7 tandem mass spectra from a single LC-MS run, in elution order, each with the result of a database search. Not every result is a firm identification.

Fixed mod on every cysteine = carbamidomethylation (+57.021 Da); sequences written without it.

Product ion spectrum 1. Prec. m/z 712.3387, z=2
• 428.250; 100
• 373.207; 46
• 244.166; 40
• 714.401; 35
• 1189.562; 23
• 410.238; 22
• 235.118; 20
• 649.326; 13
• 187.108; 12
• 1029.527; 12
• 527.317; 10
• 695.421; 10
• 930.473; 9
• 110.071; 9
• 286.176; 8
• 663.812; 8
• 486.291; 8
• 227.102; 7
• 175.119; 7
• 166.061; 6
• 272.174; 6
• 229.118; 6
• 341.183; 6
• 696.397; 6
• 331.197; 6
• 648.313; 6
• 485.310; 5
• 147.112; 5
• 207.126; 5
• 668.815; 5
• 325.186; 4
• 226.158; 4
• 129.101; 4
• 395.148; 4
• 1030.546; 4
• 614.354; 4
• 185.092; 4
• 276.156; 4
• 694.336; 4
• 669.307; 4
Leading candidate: PHCVAQEEQGLR
Assignment confidence: 0.90
Protein match: Phosphoribosylformylglycinamidine synthase (PFAS, F1N4K1)
Ions assigned: 110.071 immonium H | 175.119 y1 | 207.126 a2 | 235.118 b2 | 395.148 b3 | 663.812 y11²⁺ | 930.473 y8 | 1029.527 y9 | 1189.562 y10

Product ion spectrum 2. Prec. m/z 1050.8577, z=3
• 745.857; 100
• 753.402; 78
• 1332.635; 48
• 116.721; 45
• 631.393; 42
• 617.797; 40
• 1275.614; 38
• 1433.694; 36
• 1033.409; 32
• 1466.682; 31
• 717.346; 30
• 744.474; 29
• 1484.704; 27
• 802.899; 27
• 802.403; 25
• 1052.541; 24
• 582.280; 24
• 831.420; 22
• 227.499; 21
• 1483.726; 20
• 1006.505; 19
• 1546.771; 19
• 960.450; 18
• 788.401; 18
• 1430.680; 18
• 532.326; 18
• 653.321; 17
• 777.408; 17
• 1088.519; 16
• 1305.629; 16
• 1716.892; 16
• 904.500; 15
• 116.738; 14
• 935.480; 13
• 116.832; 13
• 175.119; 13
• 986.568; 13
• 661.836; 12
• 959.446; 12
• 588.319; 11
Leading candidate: RQQHEQLNEAAQGILTGPGDASASTSQVQK selected as M+1
Assignment confidence: 0.90
Protein match: Microtubule actin crosslinking factor 1 (MACF1, A0AAA9T0L5)
Ions assigned: 582.280 b9²⁺ | 617.797 b10²⁺ | 653.321 b11²⁺ | 717.346 b12²⁺ | 745.857 b13²⁺ | 777.408 y7 | 802.403 b14²⁺ | 802.899 b14²⁺ 13C | 831.420 y8-NH3 | 935.480 y9 | 1006.505 y10 | 1275.614 y13 | 1305.629 b11 | 1332.635 y14 | 1433.694 b12 | 1546.771 y16 | 1716.892 b15

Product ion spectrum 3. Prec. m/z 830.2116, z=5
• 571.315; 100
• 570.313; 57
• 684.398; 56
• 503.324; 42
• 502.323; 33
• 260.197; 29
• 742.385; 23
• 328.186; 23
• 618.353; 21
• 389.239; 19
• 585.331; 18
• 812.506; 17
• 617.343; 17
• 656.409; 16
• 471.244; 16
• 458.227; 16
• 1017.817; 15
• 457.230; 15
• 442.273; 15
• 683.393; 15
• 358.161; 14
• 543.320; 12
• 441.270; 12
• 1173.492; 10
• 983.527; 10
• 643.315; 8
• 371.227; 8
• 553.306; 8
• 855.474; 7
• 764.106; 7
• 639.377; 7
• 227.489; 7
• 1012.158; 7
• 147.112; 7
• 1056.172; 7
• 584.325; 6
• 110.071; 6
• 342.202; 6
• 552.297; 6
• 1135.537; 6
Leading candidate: HYQTLVIQLPGHPQHQTVTTTEITHLGTCQDVNHN(+0.98)K
Assignment confidence: 0.30
Competing matches: HYQTLVIQLPGHPQHQTVTTTEITHLGTCQDVN(+0.98)HNK (0.20); HYQTLVIQLPGHPQHQTVTTTEITHLGTCQ(+0.98)DVNHNK (0.05)
Ions assigned under the best match: 110.071 immonium H | 147.112 y1 | 643.315 b5 | 742.385 b6 | 855.474 b7 | 983.527 b8 | 1017.817 y27³⁺ | 1135.537 y20²⁺ | 1173.492 y10

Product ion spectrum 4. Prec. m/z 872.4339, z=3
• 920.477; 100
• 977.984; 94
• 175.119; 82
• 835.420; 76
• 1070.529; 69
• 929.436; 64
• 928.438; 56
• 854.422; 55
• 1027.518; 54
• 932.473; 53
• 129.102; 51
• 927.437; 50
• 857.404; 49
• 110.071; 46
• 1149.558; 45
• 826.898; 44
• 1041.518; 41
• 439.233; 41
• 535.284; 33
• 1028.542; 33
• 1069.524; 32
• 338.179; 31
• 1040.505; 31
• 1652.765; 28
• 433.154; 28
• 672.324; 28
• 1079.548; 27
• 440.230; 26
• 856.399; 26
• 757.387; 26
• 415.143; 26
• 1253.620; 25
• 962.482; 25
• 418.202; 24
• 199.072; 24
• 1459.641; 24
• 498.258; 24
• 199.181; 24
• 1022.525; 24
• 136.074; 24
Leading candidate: KVQSDQYIPEEDIHGEIDTIER selected as M+1
Assignment confidence: 0.60
Ions assigned: 110.071 immonium H | 136.074 immonium Y | 175.119 y1 | 826.898 y14²⁺ | 932.473 y8 | 962.482 b8 | 1041.518 b9-H2O | 1069.524 y9 | 1070.529 y9 13C | 1652.765 y14

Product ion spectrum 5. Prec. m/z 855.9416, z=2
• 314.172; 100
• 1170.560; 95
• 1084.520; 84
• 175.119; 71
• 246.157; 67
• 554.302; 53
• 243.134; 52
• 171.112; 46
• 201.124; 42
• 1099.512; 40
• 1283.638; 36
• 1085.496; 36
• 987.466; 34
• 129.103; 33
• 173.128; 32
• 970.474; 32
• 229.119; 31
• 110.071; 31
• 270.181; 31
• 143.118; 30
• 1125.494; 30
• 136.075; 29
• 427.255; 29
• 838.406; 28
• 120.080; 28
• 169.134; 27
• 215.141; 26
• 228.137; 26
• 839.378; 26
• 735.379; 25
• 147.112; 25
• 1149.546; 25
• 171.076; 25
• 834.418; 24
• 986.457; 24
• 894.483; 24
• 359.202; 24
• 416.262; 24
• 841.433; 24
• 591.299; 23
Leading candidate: LEALIAEEHLMVDAR selected as M+1
Assignment confidence: 0.90
Protein match: Nudix hydrolase 5 (NUDT5, A0ABI0NQX7)
Ions assigned: 110.071 immonium H | 175.119 y1 | 215.141 a2 | 243.134 b2 | 246.157 y2 | 314.172 b3 | 427.255 b4 | 591.299 y5 | 841.433 y7 | 970.474 y8 | 1099.512 y9 | 1170.560 y10 | 1283.638 y11

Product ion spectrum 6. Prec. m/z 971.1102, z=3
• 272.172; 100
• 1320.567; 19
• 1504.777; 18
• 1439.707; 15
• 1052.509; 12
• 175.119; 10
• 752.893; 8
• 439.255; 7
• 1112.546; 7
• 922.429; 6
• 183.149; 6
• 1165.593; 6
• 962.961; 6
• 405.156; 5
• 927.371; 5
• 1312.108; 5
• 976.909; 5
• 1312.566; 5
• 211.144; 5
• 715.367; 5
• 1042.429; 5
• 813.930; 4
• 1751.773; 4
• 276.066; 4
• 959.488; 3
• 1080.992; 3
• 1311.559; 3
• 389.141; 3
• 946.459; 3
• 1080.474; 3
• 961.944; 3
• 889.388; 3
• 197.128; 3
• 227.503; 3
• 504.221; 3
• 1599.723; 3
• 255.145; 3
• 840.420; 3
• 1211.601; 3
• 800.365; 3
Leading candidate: no reliable match

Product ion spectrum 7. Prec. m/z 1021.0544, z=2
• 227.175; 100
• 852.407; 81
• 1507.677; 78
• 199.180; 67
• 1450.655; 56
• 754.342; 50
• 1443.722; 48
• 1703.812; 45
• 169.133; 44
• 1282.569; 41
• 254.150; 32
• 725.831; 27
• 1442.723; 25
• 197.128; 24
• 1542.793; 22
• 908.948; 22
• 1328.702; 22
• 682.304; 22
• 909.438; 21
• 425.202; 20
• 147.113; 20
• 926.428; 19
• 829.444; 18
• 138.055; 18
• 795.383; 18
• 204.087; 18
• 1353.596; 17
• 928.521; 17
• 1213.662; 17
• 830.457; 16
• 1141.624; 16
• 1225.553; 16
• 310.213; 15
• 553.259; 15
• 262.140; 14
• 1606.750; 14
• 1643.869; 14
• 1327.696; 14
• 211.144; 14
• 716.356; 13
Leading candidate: ILTATVDN(+0.98)ANVVLQIDNAR
Assignment confidence: 0.40
Competing matches: ILTATVDNAN(+0.98)VVLQIDNAR (0.30)
Ions assigned under the best match: 199.180 a2 | 227.175 b2 | 310.213 b3-H2O | 928.521 y8 | 1141.624 y10 | 1327.696 y12 | 1328.702 y12 13C | 1442.723 y13

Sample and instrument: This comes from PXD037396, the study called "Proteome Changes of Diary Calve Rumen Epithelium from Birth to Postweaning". organism=Bos taurus. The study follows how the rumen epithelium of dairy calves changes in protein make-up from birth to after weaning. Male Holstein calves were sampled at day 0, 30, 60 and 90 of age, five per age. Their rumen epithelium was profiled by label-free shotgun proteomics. Proteolysis: trypsin. Note that the data were acquired on Q Exactive HF with HCD fragmentation.